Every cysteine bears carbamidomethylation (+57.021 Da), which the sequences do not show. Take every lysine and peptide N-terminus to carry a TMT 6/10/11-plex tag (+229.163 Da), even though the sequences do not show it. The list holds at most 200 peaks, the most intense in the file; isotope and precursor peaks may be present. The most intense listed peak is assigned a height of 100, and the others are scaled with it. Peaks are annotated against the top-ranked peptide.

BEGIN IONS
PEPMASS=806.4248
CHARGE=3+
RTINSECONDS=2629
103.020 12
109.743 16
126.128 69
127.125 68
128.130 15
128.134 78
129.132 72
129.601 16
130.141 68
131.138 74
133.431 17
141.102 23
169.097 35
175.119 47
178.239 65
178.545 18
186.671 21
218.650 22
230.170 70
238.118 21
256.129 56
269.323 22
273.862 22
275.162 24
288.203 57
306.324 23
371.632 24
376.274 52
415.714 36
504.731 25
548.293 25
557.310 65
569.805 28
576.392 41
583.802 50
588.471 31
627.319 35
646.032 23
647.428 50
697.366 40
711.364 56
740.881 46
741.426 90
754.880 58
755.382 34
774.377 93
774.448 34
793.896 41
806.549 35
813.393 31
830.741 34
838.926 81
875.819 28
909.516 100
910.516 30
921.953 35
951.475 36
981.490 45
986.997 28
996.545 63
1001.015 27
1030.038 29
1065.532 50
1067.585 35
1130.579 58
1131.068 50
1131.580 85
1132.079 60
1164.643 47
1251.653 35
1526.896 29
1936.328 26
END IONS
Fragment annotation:
y1 175.119
y2 288.203
y7 741.426
y9 909.516
y10 996.545
y11 1067.585
y12 1164.643
y21^2 1030.038
b5^2 415.714
b9^2 583.802
b10^2 627.319
b12^2 711.364
b13^2 754.880
b15^2 838.926
b18^2 951.475
b19^2 1001.015
b20^2 1065.532
b5-17 813.393
b7-17 981.490
int PA-28 141.102
int PA 169.097
int PAS-18 238.118
int PAS 256.129
intact tag 230.170
tag reporter 126.128
tag reporter 127.125
tag reporter 128.130
tag reporter 128.134
tag reporter 129.132
tag reporter 130.141
tag reporter 131.138
b13^2 13C 755.382
y9 13C 910.516
What it could be:
#1 EEGREPAPASPASPAPAGVEIR [99%]
Calculated monoisotopic mass: 2416.2549 Da
Bond coverage: 12 of 21
Source protein: Amidohydrolase-related domain-containing protein (DPYSL3, A0ABI7Z0G8)
Species: Felis catus
Precursor neutral mass: 2416.253 Da
Order taken from the database: E2-E5, P6-A9, P14-A15, P16-G18

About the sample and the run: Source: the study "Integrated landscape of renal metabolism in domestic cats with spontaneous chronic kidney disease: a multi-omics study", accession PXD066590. This one is from Felis catus. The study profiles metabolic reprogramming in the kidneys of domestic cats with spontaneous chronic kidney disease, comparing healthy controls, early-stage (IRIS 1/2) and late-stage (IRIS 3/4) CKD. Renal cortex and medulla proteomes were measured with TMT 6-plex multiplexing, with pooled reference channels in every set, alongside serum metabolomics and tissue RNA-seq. Experimental condition: material: kidney cortex. The enzyme used for digestion was trypsin. MS/MS acquired on Orbitrap Fusion Lumos.